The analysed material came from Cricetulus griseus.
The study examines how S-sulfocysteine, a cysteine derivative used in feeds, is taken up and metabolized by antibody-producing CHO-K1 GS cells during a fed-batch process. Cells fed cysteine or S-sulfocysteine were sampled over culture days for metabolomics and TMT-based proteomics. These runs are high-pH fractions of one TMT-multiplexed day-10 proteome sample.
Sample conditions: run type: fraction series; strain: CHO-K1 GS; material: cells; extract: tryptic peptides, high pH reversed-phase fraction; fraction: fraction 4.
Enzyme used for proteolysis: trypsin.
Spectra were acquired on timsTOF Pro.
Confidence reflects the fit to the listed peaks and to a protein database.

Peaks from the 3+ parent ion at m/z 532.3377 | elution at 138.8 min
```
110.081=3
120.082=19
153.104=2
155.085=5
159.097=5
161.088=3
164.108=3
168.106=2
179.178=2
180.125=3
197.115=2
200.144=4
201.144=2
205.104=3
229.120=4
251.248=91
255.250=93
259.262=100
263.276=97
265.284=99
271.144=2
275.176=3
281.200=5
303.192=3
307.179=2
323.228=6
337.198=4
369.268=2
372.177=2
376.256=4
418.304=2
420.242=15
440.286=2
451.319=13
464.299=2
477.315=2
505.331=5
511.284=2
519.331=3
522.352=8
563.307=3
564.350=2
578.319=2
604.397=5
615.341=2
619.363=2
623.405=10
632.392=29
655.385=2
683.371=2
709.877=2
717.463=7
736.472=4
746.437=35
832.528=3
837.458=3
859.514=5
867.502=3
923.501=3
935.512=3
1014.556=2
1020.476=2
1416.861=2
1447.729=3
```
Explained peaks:
  420.24 b1
  451.32 y1
  505.33 a2
  522.35 y2
  604.40 a3
  623.41 y3
  632.39 b3
  746.44 b4
  859.51 b5
Possible identities:
1. (tmtpro)-DIVNLLTAK(tmtpro) [99%]
Modified residues: a TMTpro tag on the N-terminus and a TMTpro tag on K9; Elemental formula: C60[13C]14H129N13[15N]4O20; Mass error: -2.4 ppm; Matched intensity: 16%; Source protein: ATP-binding cassette sub-family B member 6 (Abcb6, A0A8C2MSI1); Location: 288-296; Organism: Cricetulus griseus; Order not shown by the fragments: I2-V3